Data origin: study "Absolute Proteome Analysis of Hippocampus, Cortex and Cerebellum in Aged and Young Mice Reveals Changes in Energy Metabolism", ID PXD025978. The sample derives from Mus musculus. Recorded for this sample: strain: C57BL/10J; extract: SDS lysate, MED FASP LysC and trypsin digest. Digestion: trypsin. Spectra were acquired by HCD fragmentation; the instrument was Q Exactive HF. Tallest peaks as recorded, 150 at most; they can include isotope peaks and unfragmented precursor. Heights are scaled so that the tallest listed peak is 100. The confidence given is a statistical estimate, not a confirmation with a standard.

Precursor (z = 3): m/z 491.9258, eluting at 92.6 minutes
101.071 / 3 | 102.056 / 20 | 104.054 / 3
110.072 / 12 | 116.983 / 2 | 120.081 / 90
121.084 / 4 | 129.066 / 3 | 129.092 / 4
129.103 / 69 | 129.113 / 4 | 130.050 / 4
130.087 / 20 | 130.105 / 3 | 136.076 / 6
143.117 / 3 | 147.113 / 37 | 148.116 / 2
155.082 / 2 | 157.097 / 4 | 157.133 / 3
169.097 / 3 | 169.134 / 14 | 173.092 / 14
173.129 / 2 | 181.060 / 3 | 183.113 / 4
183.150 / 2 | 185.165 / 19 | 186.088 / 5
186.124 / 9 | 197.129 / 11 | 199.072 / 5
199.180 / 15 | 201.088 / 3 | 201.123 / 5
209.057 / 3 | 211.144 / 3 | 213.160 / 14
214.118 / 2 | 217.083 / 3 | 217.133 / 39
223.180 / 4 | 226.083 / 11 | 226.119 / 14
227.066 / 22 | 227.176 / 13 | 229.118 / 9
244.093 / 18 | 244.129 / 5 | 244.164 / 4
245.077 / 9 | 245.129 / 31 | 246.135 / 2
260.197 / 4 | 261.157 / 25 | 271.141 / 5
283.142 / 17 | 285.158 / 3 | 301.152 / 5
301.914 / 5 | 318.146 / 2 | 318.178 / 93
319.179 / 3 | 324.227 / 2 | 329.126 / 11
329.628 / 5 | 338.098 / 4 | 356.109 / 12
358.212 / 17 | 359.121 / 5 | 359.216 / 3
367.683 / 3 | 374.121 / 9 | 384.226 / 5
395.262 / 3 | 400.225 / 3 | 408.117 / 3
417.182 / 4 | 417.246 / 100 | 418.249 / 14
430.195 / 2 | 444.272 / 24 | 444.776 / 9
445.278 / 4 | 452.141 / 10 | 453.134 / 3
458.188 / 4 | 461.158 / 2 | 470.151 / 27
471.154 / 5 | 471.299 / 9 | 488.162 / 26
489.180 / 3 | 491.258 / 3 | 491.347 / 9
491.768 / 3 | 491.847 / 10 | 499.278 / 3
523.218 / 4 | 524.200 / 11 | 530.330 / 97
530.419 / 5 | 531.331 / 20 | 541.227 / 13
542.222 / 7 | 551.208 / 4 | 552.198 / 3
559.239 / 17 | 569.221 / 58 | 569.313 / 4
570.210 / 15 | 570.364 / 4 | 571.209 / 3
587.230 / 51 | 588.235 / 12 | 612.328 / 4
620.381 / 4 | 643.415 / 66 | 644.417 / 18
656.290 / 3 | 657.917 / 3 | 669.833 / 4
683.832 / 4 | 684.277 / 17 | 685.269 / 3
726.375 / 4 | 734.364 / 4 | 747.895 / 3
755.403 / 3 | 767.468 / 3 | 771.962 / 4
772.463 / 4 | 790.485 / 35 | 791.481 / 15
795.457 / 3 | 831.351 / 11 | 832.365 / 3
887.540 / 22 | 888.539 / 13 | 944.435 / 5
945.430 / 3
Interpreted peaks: 417.246 [y4] | 530.330 [y5] | 318.178 [y3] | 120.081 [F immonium] | 129.103 [y1-H2O] | 643.415 [y6] | 569.221 [b5-H2O] | 587.230 [b5] | 217.133 [internal-PF-CO] | 147.113 [y1] | 790.485 [y7] | 245.129 [internal-PF] | 470.151 [b4-H2O] | 488.162 [b4] | 261.157 [y2] | 444.272 [y8²⁺] | 887.540 [y8] | 227.066 [b2-H2O] | 531.331 [y5 isotope] | 102.056 [a1] | 130.087 [y1-NH3] | 185.165 [internal-LV-CO] | 244.093 [internal-EN] | 644.417 [y6 isotope] | 358.212 [internal-PFL] | 684.277 [b6] | 559.239 [a5] | 570.210 [b5-NH3] | 791.481 [y7 isotope] | 199.180 [internal-LL-CO] | 418.249 [y4 isotope] | 169.134 [internal-VP-CO] | 213.160 [internal-LV] | 227.176 [internal-LL] | 888.539 [y8 isotope] | 588.235 [b5 isotope] | 356.109 [b3-H2O] | 226.083 [internal-EN-H2O] | 831.351 [b7] | 197.129 [internal-VP] | 245.077 [b2] | 186.124 [internal-NV-CO] | 471.299 [internal-PFLL] | 374.121 [b3] | 444.776 [y8²⁺ isotope] | 244.129 [y2-NH3] | 384.226 [internal-LVGN] | 301.152 [y3-NH3] | 359.121 [internal-DEN] | 471.154 [b4-H2O isotope] | 271.141 [internal-VGN] | 944.435 [b8] | 458.188 [internal-DENV] | 121.084 [F immonium isotope] | 445.278 [y8²⁺ 2nd isotope] | 157.097 [internal-VG] | 570.364 [internal-PFLLV] | 319.179 [y3 isotope] | 571.209 [b5-NH3 isotope] | 656.290 [a6] | 359.216 [internal-PFL isotope] | 217.083 [a2] | 214.118 [internal-NV] | 148.116 [y1 isotope]
Interpretation: EDENVPFLLVGNK
Probability correct: 99%
PTMs: none; Chemical formula: C66H104N16O22; Precursor error: +3.0 ppm; Matched intensity: 79%; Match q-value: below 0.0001; Organism: Mus musculus; Residues whose order the peaks leave open: E1-D2